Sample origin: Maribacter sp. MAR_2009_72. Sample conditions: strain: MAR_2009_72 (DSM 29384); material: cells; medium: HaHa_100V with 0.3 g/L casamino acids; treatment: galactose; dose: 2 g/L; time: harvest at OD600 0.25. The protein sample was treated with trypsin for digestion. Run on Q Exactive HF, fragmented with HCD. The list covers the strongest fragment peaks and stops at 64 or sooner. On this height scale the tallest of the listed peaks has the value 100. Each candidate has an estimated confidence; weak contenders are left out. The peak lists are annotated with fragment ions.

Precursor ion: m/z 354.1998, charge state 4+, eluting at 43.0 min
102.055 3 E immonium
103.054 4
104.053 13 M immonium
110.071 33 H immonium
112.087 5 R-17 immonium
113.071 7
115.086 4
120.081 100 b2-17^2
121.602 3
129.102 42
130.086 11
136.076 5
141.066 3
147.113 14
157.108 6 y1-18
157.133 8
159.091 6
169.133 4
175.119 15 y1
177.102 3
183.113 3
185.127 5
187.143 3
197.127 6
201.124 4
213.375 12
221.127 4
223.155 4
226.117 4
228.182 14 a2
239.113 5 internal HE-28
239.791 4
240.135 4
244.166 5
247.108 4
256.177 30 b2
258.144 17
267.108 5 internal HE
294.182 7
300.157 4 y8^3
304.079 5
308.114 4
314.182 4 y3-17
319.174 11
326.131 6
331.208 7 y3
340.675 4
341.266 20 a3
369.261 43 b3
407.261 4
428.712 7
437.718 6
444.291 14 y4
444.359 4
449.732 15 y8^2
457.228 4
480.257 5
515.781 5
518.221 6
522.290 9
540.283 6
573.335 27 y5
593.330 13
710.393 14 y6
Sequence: RVLFGMHELGVR
ID confidence: firm
Share of listed intensity explained: 55%
Cleavages seen: 8 of 11
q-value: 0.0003
Neutral mass: 1412.770 Da
Residues whose order the peaks leave open: R1-V2, G5-M6, G10-V11